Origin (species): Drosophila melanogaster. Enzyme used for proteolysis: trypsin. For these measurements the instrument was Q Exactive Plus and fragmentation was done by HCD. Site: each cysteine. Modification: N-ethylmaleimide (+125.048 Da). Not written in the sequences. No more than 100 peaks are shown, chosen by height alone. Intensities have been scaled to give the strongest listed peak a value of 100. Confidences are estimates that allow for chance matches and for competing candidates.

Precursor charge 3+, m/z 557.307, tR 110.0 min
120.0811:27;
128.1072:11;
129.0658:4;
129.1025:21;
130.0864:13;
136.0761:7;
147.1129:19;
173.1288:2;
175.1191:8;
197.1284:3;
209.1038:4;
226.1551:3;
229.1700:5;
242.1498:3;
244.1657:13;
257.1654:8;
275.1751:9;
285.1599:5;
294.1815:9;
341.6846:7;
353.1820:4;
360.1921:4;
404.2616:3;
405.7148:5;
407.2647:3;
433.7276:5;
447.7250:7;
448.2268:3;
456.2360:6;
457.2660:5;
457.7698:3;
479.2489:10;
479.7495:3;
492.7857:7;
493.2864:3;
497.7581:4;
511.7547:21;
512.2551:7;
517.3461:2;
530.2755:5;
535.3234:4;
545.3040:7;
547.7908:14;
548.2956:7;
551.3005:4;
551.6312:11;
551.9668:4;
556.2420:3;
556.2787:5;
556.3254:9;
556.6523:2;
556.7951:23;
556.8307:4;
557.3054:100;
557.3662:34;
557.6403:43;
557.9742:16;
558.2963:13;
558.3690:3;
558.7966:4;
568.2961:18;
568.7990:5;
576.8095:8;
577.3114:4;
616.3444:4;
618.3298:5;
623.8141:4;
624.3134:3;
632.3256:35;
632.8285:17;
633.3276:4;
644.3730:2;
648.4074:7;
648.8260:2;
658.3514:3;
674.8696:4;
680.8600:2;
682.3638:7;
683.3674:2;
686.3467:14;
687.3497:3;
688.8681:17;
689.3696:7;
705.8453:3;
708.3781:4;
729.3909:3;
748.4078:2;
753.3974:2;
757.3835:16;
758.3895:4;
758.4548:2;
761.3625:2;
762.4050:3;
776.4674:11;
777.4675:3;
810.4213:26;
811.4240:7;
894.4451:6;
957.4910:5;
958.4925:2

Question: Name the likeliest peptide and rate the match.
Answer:
1. ARDLTEAHQLQLFK [99%]

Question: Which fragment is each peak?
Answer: 120.0811 immonium F, 129.1025 y1-H2O, 130.0864 y1-NH3, 147.1129 y1, 209.1038 internal AH, 242.1498 internal QL, 294.1815 y2, 407.2647 y3, 447.7250 b8²⁺, 448.2268 b8²⁺ M+1, 457.2660 y7²⁺, 457.7698 y7²⁺ M+1, 492.7857 y8²⁺, 493.2864 y8²⁺ M+1, 511.7547 b9²⁺, 512.2551 b9²⁺ M+1, 535.3234 y4, 551.3005 p-H2O³⁺, 551.6312 p-NH3³⁺, 551.9668 p-NH3³⁺ M+1, 557.3054 p³⁺, 557.6403 p³⁺ M+1, 557.9742 p³⁺ M+2, 568.2961 b10²⁺, 568.7990 b10²⁺ M+1, 623.8141 b11-NH3²⁺, 624.3134 b11-NH3²⁺ M+1, 632.3256 b11²⁺, 632.8285 b11²⁺ M+1, 633.3276 b11²⁺ M+2, 648.4074 y5, 658.3514 a6, 686.3467 b6, 687.3497 b6 M+1, 688.8681 b12²⁺, 689.3696 b12²⁺ M+1, 729.3909 a7, 753.3974 b13-H2O²⁺, 757.3835 b7, 758.3895 b7 M+1, 762.4050 b13²⁺, 776.4674 y6, 777.4675 y6 M+1, 894.4451 b8

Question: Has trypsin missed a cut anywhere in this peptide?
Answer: 1 in total, after R2.